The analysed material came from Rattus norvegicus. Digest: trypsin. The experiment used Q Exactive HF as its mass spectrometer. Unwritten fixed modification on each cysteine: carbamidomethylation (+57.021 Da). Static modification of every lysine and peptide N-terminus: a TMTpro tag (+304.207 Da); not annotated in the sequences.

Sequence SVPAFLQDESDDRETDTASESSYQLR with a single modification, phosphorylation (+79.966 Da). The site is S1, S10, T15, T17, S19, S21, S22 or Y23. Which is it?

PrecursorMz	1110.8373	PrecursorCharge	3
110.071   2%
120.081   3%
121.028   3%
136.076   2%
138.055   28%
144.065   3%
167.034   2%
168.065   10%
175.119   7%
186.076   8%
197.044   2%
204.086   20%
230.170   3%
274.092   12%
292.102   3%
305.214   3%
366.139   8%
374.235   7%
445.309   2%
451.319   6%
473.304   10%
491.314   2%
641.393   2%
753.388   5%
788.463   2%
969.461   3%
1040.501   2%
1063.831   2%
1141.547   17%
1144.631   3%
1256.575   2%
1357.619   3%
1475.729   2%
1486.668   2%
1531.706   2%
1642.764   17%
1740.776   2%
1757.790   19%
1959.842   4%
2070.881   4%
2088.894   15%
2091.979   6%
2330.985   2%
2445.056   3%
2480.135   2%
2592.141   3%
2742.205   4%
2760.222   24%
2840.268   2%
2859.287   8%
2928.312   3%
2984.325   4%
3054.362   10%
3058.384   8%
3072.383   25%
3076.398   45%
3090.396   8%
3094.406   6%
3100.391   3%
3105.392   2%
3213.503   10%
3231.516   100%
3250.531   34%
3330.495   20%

Looking at y(18) at 2088.894, y(24) at 2760.222 and y(25) at 2859.287, the match is with S1, not with S10. The ions y(14) at 1642.764, y(15) at 1757.790 and y(24) at 2760.222 fit S1 and not T15. The modification must be on S1, not on T17, to fit y(10) at 1141.547, y(15) at 1757.790 and y(24) at 2760.222. The modification sits at S1, so the peptide is S(ph)VPAFLQDESDDRETDTASESSYQLR.

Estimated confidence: 99%
Interpreted peaks: imm F (120.081); imm Y (136.076); y(1) (175.119); tag ion (305.214); b(2)-98 (473.304); b(4)-98 (641.393); y(6) (753.388); b(5)-98 (788.463); y(8) (969.461); y(9) (1040.501); y(10) (1141.547); b(8)-98 (1144.631); y(11) (1256.575); y(12) (1357.619); b(11)-98 (1475.729); y(13) (1486.668); y(14) (1642.764); y(15)-17 (1740.776); y(15) (1757.790); y(17) (1959.842); y(18)-18 (2070.881); y(18) (2088.894); b(16)-98 (2091.979); y(21) (2445.056); b(20)-98 (2480.135); y(22) (2592.141); y(24)-18 (2742.205); y(24) (2760.222); y(25) (2859.287); b(25)-98 (3058.384); precursor (3330.495)